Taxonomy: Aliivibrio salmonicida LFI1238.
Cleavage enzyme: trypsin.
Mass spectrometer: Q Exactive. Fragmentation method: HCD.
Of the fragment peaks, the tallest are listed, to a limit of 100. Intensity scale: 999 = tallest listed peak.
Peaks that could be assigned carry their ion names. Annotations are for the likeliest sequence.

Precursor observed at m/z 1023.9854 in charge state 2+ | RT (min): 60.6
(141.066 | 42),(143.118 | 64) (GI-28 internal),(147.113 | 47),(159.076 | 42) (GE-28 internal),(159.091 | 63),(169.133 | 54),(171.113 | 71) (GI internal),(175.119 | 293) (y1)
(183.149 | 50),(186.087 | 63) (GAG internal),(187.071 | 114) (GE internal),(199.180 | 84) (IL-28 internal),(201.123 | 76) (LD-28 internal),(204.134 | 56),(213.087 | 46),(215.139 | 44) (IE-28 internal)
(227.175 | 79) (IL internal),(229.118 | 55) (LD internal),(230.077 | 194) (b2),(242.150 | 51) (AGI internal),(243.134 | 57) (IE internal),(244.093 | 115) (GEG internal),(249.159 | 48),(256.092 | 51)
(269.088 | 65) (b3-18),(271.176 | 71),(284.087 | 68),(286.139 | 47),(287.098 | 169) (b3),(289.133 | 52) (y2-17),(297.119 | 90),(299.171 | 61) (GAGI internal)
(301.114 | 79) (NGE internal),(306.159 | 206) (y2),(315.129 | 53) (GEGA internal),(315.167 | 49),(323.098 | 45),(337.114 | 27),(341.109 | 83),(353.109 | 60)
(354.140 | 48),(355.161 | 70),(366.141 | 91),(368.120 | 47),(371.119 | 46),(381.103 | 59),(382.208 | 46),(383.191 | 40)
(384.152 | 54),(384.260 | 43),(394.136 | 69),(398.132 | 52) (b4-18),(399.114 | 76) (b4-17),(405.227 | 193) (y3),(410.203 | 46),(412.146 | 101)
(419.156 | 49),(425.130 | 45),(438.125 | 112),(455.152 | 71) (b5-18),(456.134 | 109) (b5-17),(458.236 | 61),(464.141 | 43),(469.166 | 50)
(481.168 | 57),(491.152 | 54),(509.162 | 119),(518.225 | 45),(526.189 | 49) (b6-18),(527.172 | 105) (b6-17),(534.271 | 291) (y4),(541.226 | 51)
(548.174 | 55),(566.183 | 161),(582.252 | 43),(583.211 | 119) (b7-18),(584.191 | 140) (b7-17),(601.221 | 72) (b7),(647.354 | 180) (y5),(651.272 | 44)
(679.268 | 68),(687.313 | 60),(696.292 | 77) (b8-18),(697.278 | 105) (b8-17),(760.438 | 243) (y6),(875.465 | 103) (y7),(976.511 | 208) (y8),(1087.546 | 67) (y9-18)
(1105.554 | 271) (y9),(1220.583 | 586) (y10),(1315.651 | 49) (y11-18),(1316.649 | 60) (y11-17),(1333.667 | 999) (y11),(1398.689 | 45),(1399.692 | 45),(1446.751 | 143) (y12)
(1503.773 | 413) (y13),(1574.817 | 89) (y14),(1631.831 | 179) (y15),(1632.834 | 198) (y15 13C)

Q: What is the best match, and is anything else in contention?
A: DNGEGAGILDETDIIEVMR
Confidence: secure, 98%

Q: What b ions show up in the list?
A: b2, b3 and b7.

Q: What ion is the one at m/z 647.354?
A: The ion observed at m/z 647.354 is y5. It represents the last 5 residues (IEVMR), charge 1+.